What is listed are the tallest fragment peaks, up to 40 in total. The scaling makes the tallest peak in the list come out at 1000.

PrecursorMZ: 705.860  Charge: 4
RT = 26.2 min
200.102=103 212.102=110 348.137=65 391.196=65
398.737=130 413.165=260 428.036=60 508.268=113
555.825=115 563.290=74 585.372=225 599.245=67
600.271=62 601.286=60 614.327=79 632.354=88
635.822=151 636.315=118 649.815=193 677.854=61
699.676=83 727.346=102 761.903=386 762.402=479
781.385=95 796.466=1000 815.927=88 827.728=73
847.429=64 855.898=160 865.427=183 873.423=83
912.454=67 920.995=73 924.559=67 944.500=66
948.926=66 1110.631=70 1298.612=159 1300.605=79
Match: SENFLRMCFAVPAEDWKPNPVLTR [0.90]
Theoretical neutral mass: 2819.3887 Da; Protein: Citrate synthase (CCNA_01983, A0A0H3C985); Protein's organism: Caulobacter vibrioides; Measured neutral mass: 2819.411 Da; Residues the ladder does not order: S1-A10, P12-A13, E14-D15, P18-N19, P20-R24
Marked peaks: internal-PN at 212.10, y7²⁺ at 398.74, internal-PAED at 413.17, y13³⁺ at 508.27, y9²⁺ at 555.83, y5 at 585.37, internal-PAEDW at 599.25, b10²⁺ at 600.27, b11²⁺ at 649.82, y11²⁺ at 677.85, y13²⁺ at 761.90, y13²⁺ isotope at 762.40, y7 at 796.47, b15²⁺ at 855.90, y8 at 924.56, b16²⁺ at 948.93, y9 at 1110.63, b11 at 1298.61

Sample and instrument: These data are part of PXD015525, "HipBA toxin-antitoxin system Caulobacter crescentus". This one is from Caulobacter vibrioides NA1000. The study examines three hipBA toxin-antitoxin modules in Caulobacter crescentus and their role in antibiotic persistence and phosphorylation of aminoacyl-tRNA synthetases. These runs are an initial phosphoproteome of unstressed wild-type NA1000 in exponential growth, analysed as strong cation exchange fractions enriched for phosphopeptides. Experimental condition: strain: NA1000; material: cells; genotype: wild type; time: exponential phase; medium: PYE; extract: SCX fraction, IMAC phosphopeptide enrichment. Digestion was done with trypsin. Run on Q Exactive, fragmented with HCD.